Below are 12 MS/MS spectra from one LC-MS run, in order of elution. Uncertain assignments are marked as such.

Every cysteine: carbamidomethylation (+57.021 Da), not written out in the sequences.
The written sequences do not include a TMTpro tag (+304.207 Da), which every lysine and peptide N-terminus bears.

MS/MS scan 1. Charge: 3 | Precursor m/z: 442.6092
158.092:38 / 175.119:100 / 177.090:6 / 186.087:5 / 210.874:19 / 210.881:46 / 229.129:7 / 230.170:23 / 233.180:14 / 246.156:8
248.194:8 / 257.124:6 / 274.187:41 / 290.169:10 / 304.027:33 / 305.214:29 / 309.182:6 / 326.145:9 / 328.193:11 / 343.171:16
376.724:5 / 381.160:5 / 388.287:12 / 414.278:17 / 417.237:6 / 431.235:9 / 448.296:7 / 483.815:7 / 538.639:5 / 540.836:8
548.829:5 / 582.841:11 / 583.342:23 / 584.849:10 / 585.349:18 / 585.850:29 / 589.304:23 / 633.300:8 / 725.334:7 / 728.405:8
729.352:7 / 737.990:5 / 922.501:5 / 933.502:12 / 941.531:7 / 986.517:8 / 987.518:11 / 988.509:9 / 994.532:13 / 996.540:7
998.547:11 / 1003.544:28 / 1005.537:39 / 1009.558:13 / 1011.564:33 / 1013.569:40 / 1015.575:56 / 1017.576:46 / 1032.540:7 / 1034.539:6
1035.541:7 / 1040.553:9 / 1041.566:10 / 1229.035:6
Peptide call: unidentified

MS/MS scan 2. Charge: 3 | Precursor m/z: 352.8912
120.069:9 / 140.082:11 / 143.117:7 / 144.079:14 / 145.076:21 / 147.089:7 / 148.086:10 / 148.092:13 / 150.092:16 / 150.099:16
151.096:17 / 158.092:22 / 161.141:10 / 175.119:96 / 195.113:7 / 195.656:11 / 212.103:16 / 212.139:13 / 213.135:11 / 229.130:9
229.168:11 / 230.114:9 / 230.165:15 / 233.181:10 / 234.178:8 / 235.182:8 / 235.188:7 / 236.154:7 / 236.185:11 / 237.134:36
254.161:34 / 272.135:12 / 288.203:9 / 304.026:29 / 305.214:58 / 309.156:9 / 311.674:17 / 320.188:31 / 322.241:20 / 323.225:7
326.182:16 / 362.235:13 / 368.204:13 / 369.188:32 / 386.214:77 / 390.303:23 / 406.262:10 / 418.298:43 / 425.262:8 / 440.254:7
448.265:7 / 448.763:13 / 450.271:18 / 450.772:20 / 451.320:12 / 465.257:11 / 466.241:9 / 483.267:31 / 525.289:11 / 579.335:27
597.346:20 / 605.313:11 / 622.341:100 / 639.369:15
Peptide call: LRPGPGR
Reliability: 0.50
Competing matches: nothing close
Fragment assignments:
120.069:9 unknown / 140.082:11 unknown / 143.117:7 unknown / 144.079:14 unknown / 145.076:21 unknown / 147.089:7 unknown / 148.086:10 unknown / 148.092:13 unknown / 150.092:16 unknown / 150.099:16 unknown
151.096:17 unknown / 158.092:22 y(1)-NH3 / 161.141:10 unknown / 175.119:96 y(1) / 195.113:7 unknown / 195.656:11 unknown / 212.103:16 internal GPG / 212.139:13 unknown / 213.135:11 unknown / 229.130:9 unknown
229.168:11 unknown / 230.114:9 unknown / 230.165:15 unknown / 233.181:10 unknown / 234.178:8 unknown / 235.182:8 unknown / 235.188:7 unknown / 236.154:7 unknown / 236.185:11 unknown / 237.134:36 unknown
254.161:34 internal RP / 272.135:12 unknown / 288.203:9 unknown / 304.026:29 unknown / 305.214:58 intact tag / 309.156:9 internal PGPG / 311.674:17 y(6)-NH3++ / 320.188:31 y(6)++ / 322.241:20 unknown / 323.225:7 unknown
326.182:16 unknown / 362.235:13 unknown / 368.204:13 y(4)-H2O / 369.188:32 y(4)-NH3 / 386.214:77 y(4) / 390.303:23 a(1) / 406.262:10 unknown / 418.298:43 b(1) / 425.262:8 unknown / 440.254:7 unknown
448.265:7 unknown / 448.763:13 unknown / 450.271:18 unknown / 450.772:20 unknown / 451.320:12 unknown / 465.257:11 unknown / 466.241:9 y(5)-NH3 / 483.267:31 y(5) / 525.289:11 unknown / 579.335:27 unknown
597.346:20 unknown / 605.313:11 unknown / 622.341:100 y(6)-NH3 / 639.369:15 y(6)

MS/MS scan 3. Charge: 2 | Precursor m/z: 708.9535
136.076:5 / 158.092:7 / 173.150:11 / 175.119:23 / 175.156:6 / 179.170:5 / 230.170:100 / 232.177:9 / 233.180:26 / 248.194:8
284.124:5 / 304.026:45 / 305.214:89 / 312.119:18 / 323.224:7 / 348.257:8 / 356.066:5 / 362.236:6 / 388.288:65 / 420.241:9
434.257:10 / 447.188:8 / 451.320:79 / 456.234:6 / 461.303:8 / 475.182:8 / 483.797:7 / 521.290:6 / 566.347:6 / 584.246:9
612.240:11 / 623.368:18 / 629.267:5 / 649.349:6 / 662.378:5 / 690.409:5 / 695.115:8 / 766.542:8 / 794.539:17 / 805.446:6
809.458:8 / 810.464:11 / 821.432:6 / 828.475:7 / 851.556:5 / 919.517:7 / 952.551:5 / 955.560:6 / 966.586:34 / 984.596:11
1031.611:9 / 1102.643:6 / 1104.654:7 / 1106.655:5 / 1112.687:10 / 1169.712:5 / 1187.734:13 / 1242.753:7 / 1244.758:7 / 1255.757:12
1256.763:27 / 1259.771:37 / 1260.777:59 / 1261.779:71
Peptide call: not identified

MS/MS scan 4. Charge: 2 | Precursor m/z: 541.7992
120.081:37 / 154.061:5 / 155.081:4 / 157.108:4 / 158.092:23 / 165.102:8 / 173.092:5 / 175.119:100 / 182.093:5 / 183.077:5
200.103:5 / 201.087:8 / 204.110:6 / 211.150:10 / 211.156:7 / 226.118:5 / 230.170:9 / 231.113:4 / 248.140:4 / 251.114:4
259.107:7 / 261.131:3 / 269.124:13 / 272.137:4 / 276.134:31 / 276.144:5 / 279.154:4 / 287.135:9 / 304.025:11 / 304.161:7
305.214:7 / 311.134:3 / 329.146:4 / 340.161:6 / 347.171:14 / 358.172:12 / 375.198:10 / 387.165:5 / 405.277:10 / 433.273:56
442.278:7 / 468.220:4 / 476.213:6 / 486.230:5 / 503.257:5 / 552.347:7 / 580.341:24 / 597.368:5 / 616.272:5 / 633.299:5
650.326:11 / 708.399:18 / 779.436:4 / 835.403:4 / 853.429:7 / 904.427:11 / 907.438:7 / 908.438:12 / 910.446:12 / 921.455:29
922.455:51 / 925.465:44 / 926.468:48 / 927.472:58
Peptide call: no reliable match

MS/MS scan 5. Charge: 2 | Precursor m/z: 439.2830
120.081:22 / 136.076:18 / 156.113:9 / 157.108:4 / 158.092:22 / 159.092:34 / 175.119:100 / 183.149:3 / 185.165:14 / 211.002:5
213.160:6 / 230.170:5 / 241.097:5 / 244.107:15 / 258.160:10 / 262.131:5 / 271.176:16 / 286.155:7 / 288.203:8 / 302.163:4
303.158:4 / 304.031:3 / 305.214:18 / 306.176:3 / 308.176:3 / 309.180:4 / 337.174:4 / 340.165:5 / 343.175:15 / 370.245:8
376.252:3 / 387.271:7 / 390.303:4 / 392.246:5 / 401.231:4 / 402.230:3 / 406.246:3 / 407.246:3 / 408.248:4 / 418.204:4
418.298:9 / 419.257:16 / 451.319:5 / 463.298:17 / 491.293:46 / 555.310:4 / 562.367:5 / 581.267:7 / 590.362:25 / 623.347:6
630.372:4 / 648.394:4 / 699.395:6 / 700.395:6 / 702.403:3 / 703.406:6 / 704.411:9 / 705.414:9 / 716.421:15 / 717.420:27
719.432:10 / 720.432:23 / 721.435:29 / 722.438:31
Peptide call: not identified

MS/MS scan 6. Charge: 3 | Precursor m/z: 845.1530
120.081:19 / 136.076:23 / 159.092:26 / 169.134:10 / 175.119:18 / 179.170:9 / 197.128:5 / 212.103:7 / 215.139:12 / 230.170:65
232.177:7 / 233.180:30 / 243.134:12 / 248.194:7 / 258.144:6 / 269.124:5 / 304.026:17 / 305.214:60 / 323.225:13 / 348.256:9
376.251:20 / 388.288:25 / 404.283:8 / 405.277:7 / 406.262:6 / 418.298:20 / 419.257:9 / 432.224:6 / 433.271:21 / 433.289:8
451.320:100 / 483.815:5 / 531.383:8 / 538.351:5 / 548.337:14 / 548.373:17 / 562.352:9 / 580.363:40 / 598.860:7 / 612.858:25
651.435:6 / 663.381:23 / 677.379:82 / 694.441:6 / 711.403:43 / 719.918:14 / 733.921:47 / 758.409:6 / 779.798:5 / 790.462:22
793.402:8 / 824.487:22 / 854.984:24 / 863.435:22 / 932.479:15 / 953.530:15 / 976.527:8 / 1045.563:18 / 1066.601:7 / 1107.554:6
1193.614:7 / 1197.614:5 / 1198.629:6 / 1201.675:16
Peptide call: QKTEEELLEIMEK at M+1
Reliability: 0.90
Competing matches: nothing close
PTMs: only the fixed ones; Calculated mass: 2531.4338 Da; Explained intensity: 49%
Fragment assignments:
120.081:19 unknown / 136.076:23 unknown / 159.092:26 unknown / 169.134:10 unknown / 175.119:18 unknown / 179.170:9 unknown / 197.128:5 unknown / 212.103:7 unknown / 215.139:12 internal EL-CO / 230.170:65 unknown
232.177:7 unknown / 233.180:30 unknown / 243.134:12 internal EL / 248.194:7 unknown / 258.144:6 unknown / 269.124:5 unknown / 304.026:17 unknown / 305.214:60 intact tag / 323.225:13 unknown / 348.256:9 unknown
376.251:20 unknown / 388.288:25 unknown / 404.283:8 unknown / 405.277:7 a(1) / 406.262:6 unknown / 418.298:20 unknown / 419.257:9 unknown / 432.224:6 unknown / 433.271:21 b(1) / 433.289:8 b(2)++
451.320:100 y(1) / 483.815:5 b(3)++ / 531.383:8 unknown / 538.351:5 unknown / 548.337:14 b(4)++ / 548.373:17 unknown / 562.352:9 y(2)-H2O / 580.363:40 y(2) / 598.860:7 unknown / 612.858:25 b(5)++
651.435:6 unknown / 663.381:23 unknown / 677.379:82 b(6)++ / 694.441:6 unknown / 711.403:43 y(3) / 719.918:14 unknown / 733.921:47 b(7)++ / 758.409:6 unknown / 779.798:5 unknown / 790.462:22 b(8)++
793.402:8 unknown / 824.487:22 y(4) / 854.984:24 b(9)++ / 863.435:22 unknown / 932.479:15 unknown / 953.530:15 y(5) / 976.527:8 unknown / 1045.563:18 unknown / 1066.601:7 unknown / 1107.554:6 unknown
1193.614:7 unknown / 1197.614:5 unknown / 1198.629:6 unknown / 1201.675:16 unknown

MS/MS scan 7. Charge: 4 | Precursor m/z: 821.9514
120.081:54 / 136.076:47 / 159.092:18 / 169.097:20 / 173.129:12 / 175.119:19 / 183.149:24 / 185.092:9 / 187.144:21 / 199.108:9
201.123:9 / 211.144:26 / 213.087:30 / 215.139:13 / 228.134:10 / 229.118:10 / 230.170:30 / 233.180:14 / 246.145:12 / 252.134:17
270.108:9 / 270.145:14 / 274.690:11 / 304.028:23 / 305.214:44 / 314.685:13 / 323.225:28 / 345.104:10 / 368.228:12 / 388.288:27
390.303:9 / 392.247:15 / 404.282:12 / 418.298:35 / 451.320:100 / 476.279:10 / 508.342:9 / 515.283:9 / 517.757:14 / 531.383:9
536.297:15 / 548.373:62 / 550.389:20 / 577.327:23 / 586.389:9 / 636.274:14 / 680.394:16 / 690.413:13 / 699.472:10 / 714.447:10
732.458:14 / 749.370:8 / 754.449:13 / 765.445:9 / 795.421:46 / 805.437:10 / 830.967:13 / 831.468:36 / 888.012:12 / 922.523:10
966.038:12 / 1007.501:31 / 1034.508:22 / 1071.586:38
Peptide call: unassigned

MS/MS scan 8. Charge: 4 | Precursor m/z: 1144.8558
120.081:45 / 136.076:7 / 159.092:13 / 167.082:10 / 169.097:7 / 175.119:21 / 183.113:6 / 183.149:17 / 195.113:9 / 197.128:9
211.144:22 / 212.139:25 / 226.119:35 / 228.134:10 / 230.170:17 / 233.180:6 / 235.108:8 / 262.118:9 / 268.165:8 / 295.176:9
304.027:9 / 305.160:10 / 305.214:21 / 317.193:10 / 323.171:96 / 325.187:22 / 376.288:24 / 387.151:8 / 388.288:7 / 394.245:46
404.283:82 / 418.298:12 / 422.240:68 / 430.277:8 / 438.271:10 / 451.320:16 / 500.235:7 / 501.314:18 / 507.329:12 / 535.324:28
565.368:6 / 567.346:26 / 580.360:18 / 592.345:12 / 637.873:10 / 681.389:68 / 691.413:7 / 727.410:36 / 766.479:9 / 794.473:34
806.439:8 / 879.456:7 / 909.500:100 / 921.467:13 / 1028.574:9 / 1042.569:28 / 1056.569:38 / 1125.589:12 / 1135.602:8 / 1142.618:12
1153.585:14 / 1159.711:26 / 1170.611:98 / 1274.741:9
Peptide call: unassigned

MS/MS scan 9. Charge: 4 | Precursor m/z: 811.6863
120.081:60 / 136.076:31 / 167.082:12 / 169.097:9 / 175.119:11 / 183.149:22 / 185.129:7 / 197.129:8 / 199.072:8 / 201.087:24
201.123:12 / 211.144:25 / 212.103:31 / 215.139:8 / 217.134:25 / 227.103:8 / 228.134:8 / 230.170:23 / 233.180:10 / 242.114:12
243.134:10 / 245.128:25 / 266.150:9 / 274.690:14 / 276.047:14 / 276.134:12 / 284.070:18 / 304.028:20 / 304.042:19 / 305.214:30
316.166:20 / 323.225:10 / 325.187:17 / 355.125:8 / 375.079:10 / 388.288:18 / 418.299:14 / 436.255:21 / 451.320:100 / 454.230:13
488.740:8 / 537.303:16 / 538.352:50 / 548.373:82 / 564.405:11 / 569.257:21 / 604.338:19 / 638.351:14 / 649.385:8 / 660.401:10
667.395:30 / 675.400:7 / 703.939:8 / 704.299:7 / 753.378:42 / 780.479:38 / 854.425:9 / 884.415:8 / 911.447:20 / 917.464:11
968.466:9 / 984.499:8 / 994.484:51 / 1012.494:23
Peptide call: no peptide assigned

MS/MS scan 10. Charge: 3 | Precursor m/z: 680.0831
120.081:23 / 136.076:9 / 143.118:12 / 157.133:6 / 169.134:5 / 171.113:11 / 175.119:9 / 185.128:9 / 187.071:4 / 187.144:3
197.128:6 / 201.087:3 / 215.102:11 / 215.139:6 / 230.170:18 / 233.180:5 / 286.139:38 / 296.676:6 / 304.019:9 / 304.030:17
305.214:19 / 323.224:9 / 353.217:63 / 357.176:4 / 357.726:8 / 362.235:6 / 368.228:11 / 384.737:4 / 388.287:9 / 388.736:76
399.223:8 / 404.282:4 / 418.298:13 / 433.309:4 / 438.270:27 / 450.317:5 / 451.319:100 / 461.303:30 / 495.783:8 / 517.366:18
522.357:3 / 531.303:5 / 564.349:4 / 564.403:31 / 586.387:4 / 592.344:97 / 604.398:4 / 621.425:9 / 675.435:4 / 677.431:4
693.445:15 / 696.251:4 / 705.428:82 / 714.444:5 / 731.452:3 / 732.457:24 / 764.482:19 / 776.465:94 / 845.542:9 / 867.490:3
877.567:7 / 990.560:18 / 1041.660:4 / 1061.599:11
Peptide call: not identified

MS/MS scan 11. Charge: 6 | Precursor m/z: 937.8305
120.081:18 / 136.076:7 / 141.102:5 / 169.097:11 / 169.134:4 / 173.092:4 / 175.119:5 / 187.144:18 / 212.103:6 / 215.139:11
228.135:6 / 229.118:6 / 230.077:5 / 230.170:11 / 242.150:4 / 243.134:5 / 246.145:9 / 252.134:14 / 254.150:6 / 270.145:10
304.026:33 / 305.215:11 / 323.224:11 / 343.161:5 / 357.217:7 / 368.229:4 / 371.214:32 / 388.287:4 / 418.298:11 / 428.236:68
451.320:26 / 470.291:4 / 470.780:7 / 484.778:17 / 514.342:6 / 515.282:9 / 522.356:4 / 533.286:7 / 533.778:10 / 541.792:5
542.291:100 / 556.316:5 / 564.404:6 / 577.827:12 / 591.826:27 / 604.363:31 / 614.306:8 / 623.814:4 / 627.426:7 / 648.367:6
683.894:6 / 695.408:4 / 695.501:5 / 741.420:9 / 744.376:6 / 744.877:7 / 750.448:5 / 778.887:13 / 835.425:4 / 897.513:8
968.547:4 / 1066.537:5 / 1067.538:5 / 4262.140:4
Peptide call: no confident match

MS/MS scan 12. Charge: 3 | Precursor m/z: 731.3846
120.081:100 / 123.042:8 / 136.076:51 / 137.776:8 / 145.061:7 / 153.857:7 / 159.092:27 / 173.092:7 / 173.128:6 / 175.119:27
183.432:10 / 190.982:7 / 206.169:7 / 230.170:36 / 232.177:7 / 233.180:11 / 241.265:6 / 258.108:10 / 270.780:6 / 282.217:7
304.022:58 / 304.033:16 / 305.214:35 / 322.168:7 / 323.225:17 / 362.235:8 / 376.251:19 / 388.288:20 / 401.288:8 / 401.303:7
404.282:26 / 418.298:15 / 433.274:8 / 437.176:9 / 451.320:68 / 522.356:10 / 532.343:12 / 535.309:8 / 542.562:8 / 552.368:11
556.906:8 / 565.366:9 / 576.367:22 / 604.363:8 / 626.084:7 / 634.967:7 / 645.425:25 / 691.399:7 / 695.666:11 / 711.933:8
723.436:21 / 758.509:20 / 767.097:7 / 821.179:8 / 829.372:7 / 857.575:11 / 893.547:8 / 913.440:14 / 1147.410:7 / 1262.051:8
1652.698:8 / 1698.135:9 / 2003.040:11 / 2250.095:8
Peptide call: unknown

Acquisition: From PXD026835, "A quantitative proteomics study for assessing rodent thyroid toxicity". Sampled organism(s): Rattus norvegicus. Tissue lysed in RIPA buffer with inhibitors; SP3 digestion with trypsin; TMTpro 16-plex labelling; two fractions; nano-LC (UltiMate 3000, NanoMate ESI) on Q Exactive HF, top-15 data-dependent acquisition. Sample conditions: strain: Wistar (RjHan:WI), male; material: liver; fraction: 2. Enzyme: trypsin. Setup: Q Exactive HF, HCD.